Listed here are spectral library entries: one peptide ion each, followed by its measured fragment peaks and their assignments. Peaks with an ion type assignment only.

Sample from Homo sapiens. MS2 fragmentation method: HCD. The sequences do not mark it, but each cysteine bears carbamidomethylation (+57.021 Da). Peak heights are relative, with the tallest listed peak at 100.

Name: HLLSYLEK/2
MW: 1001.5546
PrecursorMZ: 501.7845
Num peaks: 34
110.071 100 Imm-H
129.102 34 y1-H2O
130.086 30 y1-NH3
136.075 15 Imm-Y
147.113 39 y1
199.180 25 internal LL-CO
215.139 19 internal LE-CO
223.155 96 a2
227.175 9 internal LL
243.133 21 internal LE
251.103 5 internal SY
251.150 100 b2
258.144 39 y2-H2O
276.155 27 y2
346.176 14 internal LSY-H2O
346.223 27 b3-H2O
364.186 17 internal LSY
364.233 14 b3
389.239 19 y3
433.254 9 y7²⁺
451.265 12 b4
492.779 8 precursor-H2O²⁺
552.304 10 y4
586.334 11 a5
596.318 25 b5-H2O
614.329 34 b5
639.334 22 y5
699.417 12 a6
709.400 7 b6-H2O
727.412 26 b6
734.405 5 y6-H2O
752.417 95 y6
856.454 12 b7
865.500 54 y7
Assignment confidence: 0.99

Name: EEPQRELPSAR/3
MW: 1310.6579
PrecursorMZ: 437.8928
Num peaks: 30
158.092 2 y1-NH3
175.119 9 y1
215.624 12 y4²⁺
226.119 6 internal PQ
231.097 13 a2
241.082 11 b2-H2O
246.155 2 y2
259.092 4 b2
286.150 5 internal RE
311.652 3 b5-H2O²⁺
333.188 9 y3
351.865 15 y9³⁺
382.217 4 internal PQR
412.230 4 y4-H2O
413.213 5 y4-NH3
414.739 6 y7²⁺
430.241 71 y4
469.762 2 y8-H2O²⁺
470.255 2 y8-NH3²⁺
478.766 9 y8²⁺
511.262 7 internal EPQR
518.288 3 y9-H2O²⁺
518.781 7 y9-NH3²⁺
527.294 100 y9²⁺
543.322 4 y5
622.296 9 b5-H2O
624.348 5 internal PQREL
672.370 3 y6
751.336 27 b6-H2O
864.420 4 b7-H2O
Assignment confidence: 0.99

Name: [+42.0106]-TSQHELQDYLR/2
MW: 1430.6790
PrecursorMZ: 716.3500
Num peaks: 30
110.072 48 Imm-H
136.075 21 Imm-Y
144.066 8 b1
175.119 50 y1
213.087 18 b2-H2O
216.097 20 internal SQ
249.098 7 internal HE-H2O
267.109 15 internal HE
288.201 9 y2
341.145 8 b3-H2O
451.267 73 y3
468.217 15 a4
496.215 42 b4
537.271 71 y8²⁺
566.294 47 y4
592.295 15 y9-H2O²⁺
592.796 26 y9-NH3²⁺
625.256 45 b5
644.821 38 y10²⁺
677.328 7 y5-NH3
694.353 51 y5
707.340 54 precursor-H2O²⁺
707.838 60 precursor-NH3²⁺
738.337 18 b6
807.438 76 y6
918.471 9 y7-H2O
936.480 100 y7
981.420 20 b8
1073.537 87 y8
1144.477 8 b9
Assignment confidence: 0.99

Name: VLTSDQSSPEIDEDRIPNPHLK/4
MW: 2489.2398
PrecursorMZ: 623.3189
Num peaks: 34
101.072 12 Imm-Q
102.056 19 Imm-E
110.072 30 Imm-H
129.103 27 y1-H2O
130.087 14 y1-NH3
147.114 22 y1
161.092 8 internal TS-CO
185.093 10 internal SP
185.166 59 a2
187.145 14 internal LT-CO
189.087 12 internal TS
197.129 9 internal LT-H2O
199.109 15 internal PE-CO
201.124 15 internal ID-CO
213.161 27 b2
215.140 24 internal LT
227.104 31 internal PE
229.119 7 internal ID
235.121 8 internal PH
260.197 12 y2
494.314 13 y4
516.268 10 b5
545.315 8 y9²⁺
558.296 59 y14³⁺
609.832 11 y10²⁺
667.352 28 y11²⁺
713.339 8 b7-H2O
723.893 40 y12²⁺
788.416 24 y13²⁺
828.424 12 y14-NH3²⁺
836.939 100 y14²⁺
880.459 13 y15²⁺
923.965 12 y16²⁺
1045.502 8 y18²⁺
Assignment confidence: 0.99

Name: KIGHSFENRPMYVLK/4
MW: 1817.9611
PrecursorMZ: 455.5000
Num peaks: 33
110.072 60 Imm-H
120.082 33 Imm-F
129.103 100 y1-H2O
130.087 83 y1-NH3
136.077 69 Imm-Y
147.114 74 y1
167.094 32 internal GH-CO
195.089 48 internal GH
210.126 26 b4-NH3²⁺
260.200 34 y2
264.111 19 internal GHS-H2O
282.122 15 internal GHS
308.174 17 internal IGH
436.270 20 b4
451.244 30 precursor-NH3⁴⁺
451.496 21 precursor-NH3⁴⁺ isotope
507.598 27 y12³⁺
510.789 24 y8²⁺
520.600 13 b13³⁺
520.938 14 b13³⁺ isotope
526.605 22 y13³⁺
558.298 15 b14³⁺
564.302 17 y14³⁺
564.633 28 y14³⁺ isotope
575.311 45 y9²⁺
640.820 61 b11-NH3²⁺
648.850 21 y10²⁺
649.337 56 b11²⁺
692.367 43 y11²⁺
722.354 52 b12-NH3²⁺
730.865 37 b12²⁺
731.363 38 b12²⁺ isotope
780.399 13 b13²⁺
Assignment confidence: 0.99

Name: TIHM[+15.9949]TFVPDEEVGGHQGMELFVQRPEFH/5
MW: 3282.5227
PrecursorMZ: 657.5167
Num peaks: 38
102.056 12 Imm-E
110.072 86 Imm-H
120.082 100 Imm-F
156.077 89 y1
185.093 27 internal PD-CO
187.145 13 a2
213.088 57 internal PD
215.140 15 b2
245.078 15 internal DE
303.147 22 y2
342.131 33 internal PDE
352.203 16 b3
365.174 23 b6-H2O²⁺
374.121 17 internal DEE
374.177 17 b6²⁺
471.175 32 internal PDEE
499.234 12 b4
529.240 17 y4
530.276 15 y8²⁺
570.242 13 internal PDEEV
582.271 15 b5-H2O
586.818 15 y9²⁺
600.283 27 b5
623.635 24 y16³⁺
685.350 15 y5
729.340 32 b6-H2O
742.684 16 y19³⁺
745.372 21 y12²⁺
747.346 56 b6
781.031 28 y20³⁺
800.398 12 y13-H2O²⁺
809.400 17 y13²⁺
828.415 12 b7-H2O
846.420 41 b7
912.473 26 y7
934.949 32 y16²⁺
984.482 14 y17²⁺
1059.541 21 y8
Assignment confidence: 0.99